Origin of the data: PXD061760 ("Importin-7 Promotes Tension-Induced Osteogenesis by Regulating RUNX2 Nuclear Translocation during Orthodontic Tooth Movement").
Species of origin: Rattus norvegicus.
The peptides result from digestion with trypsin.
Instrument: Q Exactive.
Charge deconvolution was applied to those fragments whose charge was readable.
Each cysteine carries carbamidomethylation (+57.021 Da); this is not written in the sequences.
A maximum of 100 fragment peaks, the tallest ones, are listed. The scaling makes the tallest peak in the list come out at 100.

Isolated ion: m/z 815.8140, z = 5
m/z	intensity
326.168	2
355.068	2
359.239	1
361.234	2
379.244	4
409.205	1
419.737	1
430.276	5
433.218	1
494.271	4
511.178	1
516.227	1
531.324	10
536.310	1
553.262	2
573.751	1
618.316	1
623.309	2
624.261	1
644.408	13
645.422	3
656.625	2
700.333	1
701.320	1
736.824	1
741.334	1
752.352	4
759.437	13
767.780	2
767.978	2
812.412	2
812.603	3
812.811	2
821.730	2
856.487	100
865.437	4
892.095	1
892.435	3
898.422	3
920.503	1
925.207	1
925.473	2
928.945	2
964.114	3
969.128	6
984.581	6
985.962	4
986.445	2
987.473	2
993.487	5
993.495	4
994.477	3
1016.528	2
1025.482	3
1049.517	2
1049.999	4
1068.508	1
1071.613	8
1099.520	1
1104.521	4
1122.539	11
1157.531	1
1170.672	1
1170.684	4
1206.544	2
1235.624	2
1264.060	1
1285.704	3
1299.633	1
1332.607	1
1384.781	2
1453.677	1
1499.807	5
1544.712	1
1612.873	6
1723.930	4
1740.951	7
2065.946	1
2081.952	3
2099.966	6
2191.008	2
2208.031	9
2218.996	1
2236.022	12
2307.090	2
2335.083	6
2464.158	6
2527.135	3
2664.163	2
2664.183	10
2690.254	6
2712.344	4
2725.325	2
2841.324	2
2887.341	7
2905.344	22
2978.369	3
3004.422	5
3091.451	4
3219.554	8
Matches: unknown
Neutral mass: 4074.034 Da